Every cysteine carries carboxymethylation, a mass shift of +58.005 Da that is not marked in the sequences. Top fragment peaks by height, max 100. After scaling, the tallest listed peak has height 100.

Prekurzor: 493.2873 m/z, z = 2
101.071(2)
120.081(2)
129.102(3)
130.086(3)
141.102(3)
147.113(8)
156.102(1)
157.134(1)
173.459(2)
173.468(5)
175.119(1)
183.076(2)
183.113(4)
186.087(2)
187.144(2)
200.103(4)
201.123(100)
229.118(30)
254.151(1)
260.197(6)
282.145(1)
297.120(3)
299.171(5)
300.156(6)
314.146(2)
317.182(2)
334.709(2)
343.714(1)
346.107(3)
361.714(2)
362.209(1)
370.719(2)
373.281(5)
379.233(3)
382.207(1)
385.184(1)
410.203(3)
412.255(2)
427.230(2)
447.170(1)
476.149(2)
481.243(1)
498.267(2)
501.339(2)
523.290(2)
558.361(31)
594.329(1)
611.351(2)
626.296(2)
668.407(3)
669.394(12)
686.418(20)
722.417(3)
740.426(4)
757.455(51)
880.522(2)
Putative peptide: DLAQGQLLK
Certainty: almost certain
Modifications: none
Calculated monoisotopic mass: 984.5604 Da
Precursor mass error: -0.4 ppm
Bond coverage: 7 of 8
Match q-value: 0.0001
Fragment ions: 101.071 = immonium Q; 129.102 = y1-H2O; 130.086 = y1-NH3; 147.113 = y1; 186.087 = int. QG; 200.103 = int. AQ; 201.123 = a2; 229.118 = b2; 260.197 = y2; 282.145 = b3-H2O; 299.171 = int. GQL; 300.156 = b3; 314.146 = int. QGQ; 343.714 = y6(2+); 370.719 = y7-NH3(2+); 373.281 = y3; 379.233 = y7(2+); 385.184 = int. AQGQ; 410.203 = b4-H2O; 412.255 = int. GQLL; 427.230 = int. QGQL; 501.339 = y4; 558.361 = y5; 669.394 = y6-NH3; 686.418 = y6; 740.426 = y7-NH3; 757.455 = y7

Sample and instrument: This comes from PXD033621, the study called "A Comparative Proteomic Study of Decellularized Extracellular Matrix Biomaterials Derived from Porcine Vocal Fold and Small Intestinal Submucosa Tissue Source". Source organism: Sus scrofa. The study compares the proteomes of decellularized extracellular matrix (dECM) biomaterials from two porcine tissue sources. Native vocal fold tissue, vocal fold dECM, and a commercial small intestinal submucosa dECM were each analysed in six runs. Recorded for this sample: material: vocal fold; treatment: decellularized. Proteolysis was carried out with trypsin. MS/MS acquired on Orbitrap Fusion.